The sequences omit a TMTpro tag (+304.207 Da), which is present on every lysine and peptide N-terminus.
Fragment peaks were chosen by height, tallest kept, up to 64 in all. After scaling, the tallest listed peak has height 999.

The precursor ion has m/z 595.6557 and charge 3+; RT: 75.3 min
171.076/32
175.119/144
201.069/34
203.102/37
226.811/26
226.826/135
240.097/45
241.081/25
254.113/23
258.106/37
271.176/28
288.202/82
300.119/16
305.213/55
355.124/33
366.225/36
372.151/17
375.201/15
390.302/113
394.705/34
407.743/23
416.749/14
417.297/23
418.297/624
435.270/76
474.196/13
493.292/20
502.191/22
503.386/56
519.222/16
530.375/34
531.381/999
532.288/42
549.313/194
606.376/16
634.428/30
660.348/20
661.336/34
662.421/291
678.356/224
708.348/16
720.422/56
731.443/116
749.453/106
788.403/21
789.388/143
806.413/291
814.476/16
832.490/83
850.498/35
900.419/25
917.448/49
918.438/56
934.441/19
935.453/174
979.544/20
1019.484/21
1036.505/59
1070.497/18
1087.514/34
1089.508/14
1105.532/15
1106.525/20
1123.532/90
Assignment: LIMSTEQENFIR
Probability correct: 99%
Other possibilities: none found
PTMs: only the fixed ones; Molecular formula: C72[13C]7H130N18[15N]2O24S; Precursor mass error: -0.6 ppm; Share of listed intensity explained: 84%; Species: Bdellovibrio bacteriovorus; Residues the ladder does not order: none
Ion assignments: 531.381 (b2) | 418.297 (b1) | 662.421 (b3) | 806.413 (y6) | 678.356 (y5) | 549.313 (y4) | 935.453 (y7) | 175.119 (y1) | 789.388 (y6-NH3) | 731.443 (b4-H2O) | 390.302 (a1) | 749.453 (b4) | 1123.532 (y9) | 832.490 (b5-H2O) | 288.202 (y2) | 435.270 (y3) | 1036.505 (y8) | 503.386 (a2) | 305.213 (tag ion) | 917.448 (y7-H2O) | 240.097 (int(EQ-H2O)) | 532.288 (y4-NH3) | 258.106 (int(EQ)) | 850.498 (b5) | 394.705 (y6-H2O²⁺) | 634.428 (a3) | 271.176 (y2-NH3) | 1019.484 (y8-NH3) | 788.403 (y6-H2O) | 660.348 (y5-H2O) | 1106.525 (y9-H2O iso1) | 979.544 (b6) | 372.151 (int(QEN)) | 519.222 (int(QENF)) | 375.201 (int(NFI)) | 1105.532 (y9-H2O)

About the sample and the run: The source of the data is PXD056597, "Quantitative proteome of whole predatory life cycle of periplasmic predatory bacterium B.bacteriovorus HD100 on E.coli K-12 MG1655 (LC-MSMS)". The sample analysed here came from Bdellovibrio bacteriovorus HD100. Sample details: strain: HD100 and K-12 MG1655; material: cell pellet; genotype: wild type; medium: Ca/HEPES buffer. Digested with trypsin. Tandem mass spectra were obtained on Orbitrap Fusion Lumos.